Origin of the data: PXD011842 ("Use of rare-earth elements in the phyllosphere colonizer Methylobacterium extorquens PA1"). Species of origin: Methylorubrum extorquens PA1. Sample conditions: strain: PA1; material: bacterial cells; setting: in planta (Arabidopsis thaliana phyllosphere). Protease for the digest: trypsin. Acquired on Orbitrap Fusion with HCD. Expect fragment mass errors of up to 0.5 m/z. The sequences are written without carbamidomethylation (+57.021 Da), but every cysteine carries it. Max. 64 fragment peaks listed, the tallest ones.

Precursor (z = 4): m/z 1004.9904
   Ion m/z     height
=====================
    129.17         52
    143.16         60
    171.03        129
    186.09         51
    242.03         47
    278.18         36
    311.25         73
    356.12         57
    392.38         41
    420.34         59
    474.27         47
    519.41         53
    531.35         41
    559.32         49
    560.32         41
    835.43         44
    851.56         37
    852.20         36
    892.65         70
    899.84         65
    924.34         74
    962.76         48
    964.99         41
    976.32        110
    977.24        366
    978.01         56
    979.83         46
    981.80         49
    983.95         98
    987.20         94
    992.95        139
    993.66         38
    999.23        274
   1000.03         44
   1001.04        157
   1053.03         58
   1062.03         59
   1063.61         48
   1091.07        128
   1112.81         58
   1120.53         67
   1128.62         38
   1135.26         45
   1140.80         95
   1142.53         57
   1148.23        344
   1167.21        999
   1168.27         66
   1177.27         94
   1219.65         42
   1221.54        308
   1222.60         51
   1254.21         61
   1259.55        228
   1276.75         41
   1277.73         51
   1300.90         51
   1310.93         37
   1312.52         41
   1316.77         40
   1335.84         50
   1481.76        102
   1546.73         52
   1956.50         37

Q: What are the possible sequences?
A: VAANYGGNDEAANAFKAETGIPVFKFDVGDLASCEAGIK 0.99

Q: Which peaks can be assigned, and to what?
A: y8 835.43, y10 1063.61, y11 1120.53, y12 1219.65, y14 1481.76, y18++ 977.24, y20++ 1062.03, y21++ 1112.81, y22++ 1177.27, y24++ 1276.75, y24+++ 851.56, y26+++ 924.34, y31+++ 1091.07, y33+++ 1148.23, y34+++ 1167.21, y35+++ 1221.54, b2 171.03, b3 242.03, b4 356.12, b5 519.41, b20++ 976.32, y1-H2O 129.17, b6-NH3 559.32, a2 143.16, y36+++ or b25-H2O++ 1259.55

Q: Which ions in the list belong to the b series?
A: b2, b3, b4, b5 and b20.

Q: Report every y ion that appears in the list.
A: y8, y10, y11, y12, y14, y18, y20, y21, y22, y24, y26, y31, y33, y34 and y35.

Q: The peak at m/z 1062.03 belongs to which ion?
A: The peak at m/z 1062.03 is assigned to y20++, which represents the last 20 residues (GIPVFKFDVGDLASCEAGIK), charge 2+.